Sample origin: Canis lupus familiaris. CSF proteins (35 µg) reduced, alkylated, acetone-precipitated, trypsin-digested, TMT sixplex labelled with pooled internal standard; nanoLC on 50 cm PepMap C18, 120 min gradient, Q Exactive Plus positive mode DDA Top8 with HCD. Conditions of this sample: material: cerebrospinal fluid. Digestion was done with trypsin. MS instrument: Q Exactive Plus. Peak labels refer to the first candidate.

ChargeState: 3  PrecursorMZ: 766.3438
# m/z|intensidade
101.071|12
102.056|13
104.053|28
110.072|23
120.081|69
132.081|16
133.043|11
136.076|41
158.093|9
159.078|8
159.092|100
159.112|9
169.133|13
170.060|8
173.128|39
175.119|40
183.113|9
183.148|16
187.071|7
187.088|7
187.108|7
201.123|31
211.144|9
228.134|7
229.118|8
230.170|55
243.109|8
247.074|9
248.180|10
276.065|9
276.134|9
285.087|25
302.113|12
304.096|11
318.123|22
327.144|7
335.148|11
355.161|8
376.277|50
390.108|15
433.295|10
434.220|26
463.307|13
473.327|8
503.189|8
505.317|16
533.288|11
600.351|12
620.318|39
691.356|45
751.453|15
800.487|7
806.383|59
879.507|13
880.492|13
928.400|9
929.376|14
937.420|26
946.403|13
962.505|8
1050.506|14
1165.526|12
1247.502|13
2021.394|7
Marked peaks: {"imm M": 104.053, "imm C(cam)": 133.043, "y1-NH3": 158.093, "int GT": 159.078, "imm W": 159.092, "int SV-CO": 159.112, "int TV-CO": 173.128, "y1": 175.119, "int TV-H2O": 183.113, "int DA": 187.071, "int SV": 187.108, "int TV": 201.123, "int NL": 228.134, "int DL": 229.118, "int MD": 247.074, "int C(+57.02)D": 276.065, "int WD": 302.113, "y2-NH3": 318.123, "b3-H2O": 327.144, "y2": 335.148, "int C(+57.02)DN": 390.108, "y3": 434.220, "int C(+57.02)DNL": 503.189, "y4": 533.288, "y5": 620.318, "y6": 691.356, "y7": 806.383, "b8-H2O": 928.400, "b8-NH3": 929.376, "y8": 937.420, "b8": 946.403, "y9": 1050.506, "y10": 1165.526, "b10": 1247.502}
Possible sequences: {"WGTVC(+57.02)DNLWDLMDASVVC(+57.02)R": "99%"}
Modified residues: carbamidomethylation on C5 and carbamidomethylation on C18 | Precursor mass error: +0.9 ppm | Intensity explained: 57% | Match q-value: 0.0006 | Source protein: Galectin-3-binding protein (CANT1, A0A8C0RWJ2) | Measured neutral mass: 2296.010 Da